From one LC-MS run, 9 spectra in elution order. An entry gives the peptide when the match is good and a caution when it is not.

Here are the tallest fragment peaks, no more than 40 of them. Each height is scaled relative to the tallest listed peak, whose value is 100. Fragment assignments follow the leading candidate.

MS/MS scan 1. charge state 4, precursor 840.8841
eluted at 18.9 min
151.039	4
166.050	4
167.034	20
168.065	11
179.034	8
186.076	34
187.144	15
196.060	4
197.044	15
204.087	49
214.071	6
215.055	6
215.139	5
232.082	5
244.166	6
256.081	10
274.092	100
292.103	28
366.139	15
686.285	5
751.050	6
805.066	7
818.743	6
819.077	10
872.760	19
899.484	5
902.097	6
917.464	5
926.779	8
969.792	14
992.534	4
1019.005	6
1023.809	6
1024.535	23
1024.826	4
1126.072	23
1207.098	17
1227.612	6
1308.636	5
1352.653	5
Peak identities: no assignments
Plausible peptides: unidentified

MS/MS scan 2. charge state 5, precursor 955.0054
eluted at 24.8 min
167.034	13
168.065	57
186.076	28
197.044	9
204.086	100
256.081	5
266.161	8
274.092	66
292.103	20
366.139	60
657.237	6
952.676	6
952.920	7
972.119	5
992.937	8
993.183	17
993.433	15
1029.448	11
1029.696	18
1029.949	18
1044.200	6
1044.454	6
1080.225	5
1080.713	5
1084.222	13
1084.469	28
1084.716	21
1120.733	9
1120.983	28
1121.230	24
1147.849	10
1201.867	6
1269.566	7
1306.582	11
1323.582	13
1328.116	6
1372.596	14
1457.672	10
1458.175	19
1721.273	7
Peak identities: no assignments
Plausible peptides: unknown

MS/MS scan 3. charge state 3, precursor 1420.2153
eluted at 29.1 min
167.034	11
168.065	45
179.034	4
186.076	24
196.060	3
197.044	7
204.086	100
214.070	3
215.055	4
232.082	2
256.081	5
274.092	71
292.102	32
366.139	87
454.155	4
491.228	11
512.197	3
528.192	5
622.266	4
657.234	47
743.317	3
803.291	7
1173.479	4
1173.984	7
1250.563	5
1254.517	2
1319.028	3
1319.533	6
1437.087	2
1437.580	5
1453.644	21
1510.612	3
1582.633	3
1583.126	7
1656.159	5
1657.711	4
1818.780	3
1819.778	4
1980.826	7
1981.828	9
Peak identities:
491.23  y4
622.27  y5
743.32  b7-NH3
168.07  oxonium HexNAc-2H2O
186.08  oxonium HexNAc-H2O
204.09  oxonium HexNAc
274.09  oxonium NeuAc-H2O
292.10  oxonium NeuAc
366.14  oxonium HexHexNAc
512.20  oxonium HexHexNAcFuc
528.19  oxonium Hex2HexNAc
657.23  oxonium HexHexNAcNeuAc
1250.56  Y0
1453.64  Y1
1818.78  Y3
1980.83  Y4
1819.78  Y3 M+1
1981.83  Y4 M+1
Plausible peptides: {"LGN[Glycan:HexNAc5Hex6Fuc1NeuAc3]WSAMPSC[Carbamidomethyl]K at M+1": 0.90}
Modifications: an N-glycan of composition HexNAc5Hex6Fuc1NeuAc3 on N3 and carbamidomethylation on C10

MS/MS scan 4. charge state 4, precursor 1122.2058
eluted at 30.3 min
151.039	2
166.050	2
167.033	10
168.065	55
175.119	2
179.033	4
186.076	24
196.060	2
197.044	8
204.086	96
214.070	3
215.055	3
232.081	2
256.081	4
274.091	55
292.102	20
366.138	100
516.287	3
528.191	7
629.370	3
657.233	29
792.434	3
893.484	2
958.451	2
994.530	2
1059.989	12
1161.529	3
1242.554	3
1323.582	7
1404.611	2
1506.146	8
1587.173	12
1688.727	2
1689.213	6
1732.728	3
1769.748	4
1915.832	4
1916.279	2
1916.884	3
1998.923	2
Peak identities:
175.12  y1
516.29  y4
629.37  y5
792.43  y6
893.48  y7
994.53  y8
168.07  oxonium HexNAc-2H2O
186.08  oxonium HexNAc-H2O
204.09  oxonium HexNAc
274.09  oxonium NeuAc-H2O
292.10  oxonium NeuAc
366.14  oxonium HexHexNAc
528.19  oxonium Hex2HexNAc
657.23  oxonium HexHexNAcNeuAc
958.45  Y0^2+
1059.99  Y1^2+
1161.53  Y2^2+
1242.55  Y3^2+
1323.58  Y4^2+
1404.61  Y5^2+
Plausible peptides: {"QDQC[Carbamidomethyl]IYN[Glycan:HexNAc5Hex6NeuAc2]TTYLNVQR": 0.90}
Modifications: carbamidomethylation on C4 and an N-glycan of composition HexNAc5Hex6NeuAc2 on N7

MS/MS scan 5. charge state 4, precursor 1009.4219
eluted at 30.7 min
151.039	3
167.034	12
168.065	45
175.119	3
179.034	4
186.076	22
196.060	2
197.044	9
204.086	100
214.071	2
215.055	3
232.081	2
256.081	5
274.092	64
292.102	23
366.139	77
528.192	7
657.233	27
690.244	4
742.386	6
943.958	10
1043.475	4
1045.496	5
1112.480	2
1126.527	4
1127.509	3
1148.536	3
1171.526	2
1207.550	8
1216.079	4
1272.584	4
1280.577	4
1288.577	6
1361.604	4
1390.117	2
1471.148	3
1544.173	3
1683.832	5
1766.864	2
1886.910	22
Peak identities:
175.12  y1
742.39  y5
1043.48  y8
1171.53  y9
1272.58  y10
168.07  oxonium HexNAc-2H2O
186.08  oxonium HexNAc-H2O
204.09  oxonium HexNAc
274.09  oxonium NeuAc-H2O
292.10  oxonium NeuAc
366.14  oxonium HexHexNAc
528.19  oxonium Hex2HexNAc
657.23  oxonium HexHexNAcNeuAc
943.96  Y1^2+
1045.50  Y2^2+
1126.53  Y3^2+
1207.55  Y4^2+
1288.58  Y5^2+
1683.83  Y0
1886.91  Y1
Plausible peptides: {"LAN[Glycan:HexNAc4Hex5Fuc1NeuAc2]LTQGEDQYYLR": 0.90}
Modifications: an N-glycan of composition HexNAc4Hex5Fuc1NeuAc2 on N3

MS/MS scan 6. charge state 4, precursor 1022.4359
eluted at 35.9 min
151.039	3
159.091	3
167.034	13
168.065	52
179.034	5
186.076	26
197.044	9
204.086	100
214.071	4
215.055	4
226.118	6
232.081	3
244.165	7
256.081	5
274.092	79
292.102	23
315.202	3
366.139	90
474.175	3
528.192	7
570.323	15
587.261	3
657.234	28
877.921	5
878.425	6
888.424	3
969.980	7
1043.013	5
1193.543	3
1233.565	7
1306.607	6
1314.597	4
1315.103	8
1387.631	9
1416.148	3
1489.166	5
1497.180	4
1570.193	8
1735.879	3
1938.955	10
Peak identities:
474.18  y4
587.26  y5
888.42  y8
168.07  oxonium HexNAc-2H2O
186.08  oxonium HexNAc-H2O
204.09  oxonium HexNAc
274.09  oxonium NeuAc-H2O
292.10  oxonium NeuAc
366.14  oxonium HexHexNAc
528.19  oxonium Hex2HexNAc
657.23  oxonium HexHexNAcNeuAc
969.98  Y1^2+
1043.01  Y1+Fuc^2+
1233.57  Y4^2+
1314.60  Y5^2+
1735.88  Y0
1938.96  Y1
226.12  int PQ
1315.10  Y5^2+ M+1
Plausible peptides: {"ALPQPQN[Glycan:HexNAc4Hex5Fuc1NeuAc2]VTSLLGC[Carbamidomethyl]TH": 0.90}
Modifications: an N-glycan of composition HexNAc4Hex5Fuc1NeuAc2 on N7 and carbamidomethylation on C14

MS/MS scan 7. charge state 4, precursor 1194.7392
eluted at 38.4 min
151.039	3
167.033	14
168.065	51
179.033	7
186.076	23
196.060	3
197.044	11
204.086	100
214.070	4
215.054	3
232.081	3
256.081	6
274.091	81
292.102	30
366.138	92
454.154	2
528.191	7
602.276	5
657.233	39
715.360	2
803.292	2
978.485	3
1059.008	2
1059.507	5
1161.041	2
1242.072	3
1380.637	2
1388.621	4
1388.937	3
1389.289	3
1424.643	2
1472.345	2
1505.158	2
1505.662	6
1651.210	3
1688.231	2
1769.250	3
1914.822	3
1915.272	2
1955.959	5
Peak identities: no assignments
Plausible peptides: unknown

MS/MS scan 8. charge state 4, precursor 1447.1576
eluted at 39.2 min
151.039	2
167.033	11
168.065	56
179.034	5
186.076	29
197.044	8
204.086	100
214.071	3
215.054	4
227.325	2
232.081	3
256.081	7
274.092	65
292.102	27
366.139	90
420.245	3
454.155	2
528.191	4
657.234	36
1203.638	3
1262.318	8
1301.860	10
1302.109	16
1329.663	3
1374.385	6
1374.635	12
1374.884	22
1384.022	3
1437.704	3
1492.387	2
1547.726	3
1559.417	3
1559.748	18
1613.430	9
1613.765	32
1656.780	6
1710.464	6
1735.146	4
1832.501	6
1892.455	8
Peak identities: no assignments
Plausible peptides: unassigned

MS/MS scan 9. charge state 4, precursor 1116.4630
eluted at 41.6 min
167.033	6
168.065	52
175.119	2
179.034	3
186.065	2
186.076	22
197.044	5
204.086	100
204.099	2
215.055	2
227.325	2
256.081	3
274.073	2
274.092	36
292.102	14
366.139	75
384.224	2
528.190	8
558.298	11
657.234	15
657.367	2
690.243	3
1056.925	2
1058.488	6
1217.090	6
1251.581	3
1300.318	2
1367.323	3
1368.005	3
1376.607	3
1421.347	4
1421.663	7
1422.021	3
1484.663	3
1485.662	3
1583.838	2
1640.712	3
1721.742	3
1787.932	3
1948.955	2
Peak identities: no assignments
Plausible peptides: unknown

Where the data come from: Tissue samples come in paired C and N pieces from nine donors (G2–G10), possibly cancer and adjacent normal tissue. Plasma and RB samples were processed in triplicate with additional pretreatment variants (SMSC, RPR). Recorded for this sample: material: plasma. The digest was prepared with trypsin. Fragmentation technique: HCD.